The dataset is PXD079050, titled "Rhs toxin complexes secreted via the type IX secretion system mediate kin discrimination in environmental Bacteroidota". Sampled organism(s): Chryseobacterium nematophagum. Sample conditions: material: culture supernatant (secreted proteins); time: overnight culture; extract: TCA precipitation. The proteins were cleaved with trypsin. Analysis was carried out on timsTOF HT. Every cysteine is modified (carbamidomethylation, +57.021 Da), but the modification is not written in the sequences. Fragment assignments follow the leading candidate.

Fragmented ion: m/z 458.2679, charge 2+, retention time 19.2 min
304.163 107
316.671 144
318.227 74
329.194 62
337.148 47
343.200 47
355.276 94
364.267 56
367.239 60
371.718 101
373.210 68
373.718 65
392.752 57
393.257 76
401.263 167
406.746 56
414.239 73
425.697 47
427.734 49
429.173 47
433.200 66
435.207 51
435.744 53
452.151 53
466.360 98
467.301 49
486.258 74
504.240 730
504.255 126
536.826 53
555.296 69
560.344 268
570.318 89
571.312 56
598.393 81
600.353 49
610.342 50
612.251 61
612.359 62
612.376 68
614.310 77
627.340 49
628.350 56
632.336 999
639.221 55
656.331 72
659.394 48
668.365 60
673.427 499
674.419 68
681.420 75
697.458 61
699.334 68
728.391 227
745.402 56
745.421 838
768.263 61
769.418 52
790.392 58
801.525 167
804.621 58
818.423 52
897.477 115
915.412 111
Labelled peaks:
304.163 → y2
433.200 → y3
504.240 → y4
632.336 → y5
316.671 → y5(2+)
745.421 → y6
373.210 → y6(2+)
612.376 → b6
728.391 → y6-17
Leading candidate: GILKAEER
Confidence: strong
Next best: none in contention
PTMs: none
Molecular formula: C39H70N12O13
Calculated mass: 914.5185 Da
Precursor mass error: +3.0 ppm
Matched intensity: 42%
Bonds covered: 5 of 7
Taxon: Chryseobacterium nematophagum
Order not fixed by the main ion series: G1-I2, E7-R8